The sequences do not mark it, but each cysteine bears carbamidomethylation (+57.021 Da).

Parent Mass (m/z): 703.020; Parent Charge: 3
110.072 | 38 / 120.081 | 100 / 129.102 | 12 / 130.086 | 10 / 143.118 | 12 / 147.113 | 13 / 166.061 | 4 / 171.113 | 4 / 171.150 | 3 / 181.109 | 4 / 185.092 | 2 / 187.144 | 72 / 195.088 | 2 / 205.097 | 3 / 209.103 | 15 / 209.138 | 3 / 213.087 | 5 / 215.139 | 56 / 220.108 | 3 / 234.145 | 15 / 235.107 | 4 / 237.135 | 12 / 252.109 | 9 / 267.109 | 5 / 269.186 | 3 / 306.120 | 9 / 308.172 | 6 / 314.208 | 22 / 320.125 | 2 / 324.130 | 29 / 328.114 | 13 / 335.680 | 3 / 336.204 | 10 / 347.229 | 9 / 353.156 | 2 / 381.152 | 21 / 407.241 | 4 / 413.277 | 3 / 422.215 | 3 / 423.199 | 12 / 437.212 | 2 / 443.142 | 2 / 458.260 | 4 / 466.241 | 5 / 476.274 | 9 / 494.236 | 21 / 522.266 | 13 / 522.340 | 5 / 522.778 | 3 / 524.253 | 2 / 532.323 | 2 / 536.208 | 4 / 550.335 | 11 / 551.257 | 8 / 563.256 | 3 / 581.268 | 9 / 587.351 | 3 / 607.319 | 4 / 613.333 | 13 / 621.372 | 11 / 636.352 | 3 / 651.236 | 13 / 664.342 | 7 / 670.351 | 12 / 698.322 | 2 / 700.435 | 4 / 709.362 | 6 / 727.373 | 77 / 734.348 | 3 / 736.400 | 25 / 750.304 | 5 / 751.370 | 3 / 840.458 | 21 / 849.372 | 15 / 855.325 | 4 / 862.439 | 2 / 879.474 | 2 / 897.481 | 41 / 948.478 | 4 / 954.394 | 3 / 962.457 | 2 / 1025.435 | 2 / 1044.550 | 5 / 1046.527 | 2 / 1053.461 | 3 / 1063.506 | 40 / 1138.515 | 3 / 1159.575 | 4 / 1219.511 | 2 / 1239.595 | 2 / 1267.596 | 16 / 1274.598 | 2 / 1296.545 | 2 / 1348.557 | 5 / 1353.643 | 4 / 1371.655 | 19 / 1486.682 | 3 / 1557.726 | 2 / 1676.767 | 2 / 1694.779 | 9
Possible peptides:
- TLVVHADPDDFGLGGHELSK | confident
Mods: none; Chemical formula: C93H143N25O31; Intensity explained: 82%; Bonds covered: 18 of 19
Annotated peaks: 110.072 (immonium H), 120.081 (immonium F), 129.102 (y1-H2O+), 130.086 (y1-NH3+), 143.118 (internal-GL-CO), 147.113 (y1+), 171.113 (internal-GL), 181.109 (internal-HA-CO), 185.092 (internal-DP-CO), 187.144 (a2+), 195.088 (internal-GH), 205.097 (internal-FG), 209.103 (internal-HA), 209.138 (internal-VH-CO), 213.087 (internal-DP), 215.139 (b2+), 234.145 (y2+), 237.135 (internal-VH), 252.109 (internal-GGH), 267.109 (internal-HE), 308.172 (internal-VHA), 314.208 (b3+), 320.125 (internal-DFG), 324.130 (internal-HAD), 328.114 (internal-DPD), 335.680 (y6++), 336.204 (internal-VVH), 347.229 (y3+), 381.152 (internal-GGHE), 407.241 (internal-VVHA), 413.277 (b4+), 423.199 (internal-VHAD), 437.212 (internal-GHEL), 443.142 (internal-DPDD), 458.260 (y4-H2O+), 476.274 (y4+), 522.340 (a5+), 522.778 (y10++), 532.323 (b5-H2O+), 550.335 (b5+), 613.333 (y5+), 621.372 (b6+), 670.351 (y6+), 709.362 (y7-H2O+), 727.373 (y7+), 736.400 (b7+), 840.458 (y8+), 879.474 (y9-H2O+), 897.481 (y9+), 948.478 (b9+), 1044.550 (y10+), 1063.506 (b10+), 1159.575 (y11+), 1239.595 (a12+), 1267.596 (b12+), 1274.598 (y12+), 1353.643 (y13-H2O+), 1371.655 (y13+), 1486.682 (y14+), 1557.726 (y15+), 1676.767 (y16-H2O+), 1694.779 (y16+)

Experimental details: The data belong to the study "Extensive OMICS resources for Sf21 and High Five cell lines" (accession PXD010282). Species listed for the study: Spodoptera frugiperda and Trichoplusia ni. Experimental condition: strain: Sf21; material: cells; extract: tryptic peptides, high pH reversed-phase prefractionated; method: MaxQuant Andromeda peak list, HCD FTMS. Digestion enzyme: trypsin. Fragments with a clear isotope pattern were recalculated as singly charged ions.